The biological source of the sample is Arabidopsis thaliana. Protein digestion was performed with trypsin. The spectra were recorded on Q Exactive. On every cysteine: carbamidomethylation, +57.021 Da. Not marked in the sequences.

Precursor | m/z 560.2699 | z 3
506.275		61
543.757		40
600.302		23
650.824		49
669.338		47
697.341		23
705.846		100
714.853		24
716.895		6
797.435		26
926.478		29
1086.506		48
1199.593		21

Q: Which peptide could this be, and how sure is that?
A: SYQTLCEKYPSFR - 0.99

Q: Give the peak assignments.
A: 506.275 = y4, 543.757 = y8++, 600.302 = y9++, 650.824 = y10++, 669.338 = y5, 705.846 = y11-H2O++, 714.853 = y11++, 797.435 = y6, 926.478 = y7, 1086.506 = y8, 1199.593 = y9

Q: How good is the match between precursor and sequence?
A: +3.4 ppm, based on a calculated m/z of 560.2680.

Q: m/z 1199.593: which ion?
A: m/z 1199.593 corresponds to y9, i.e. the last 9 residues (LCEKYPSFR), charge 1+.

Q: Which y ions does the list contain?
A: y4, y5, y6, y7, y8, y9, y10 and y11.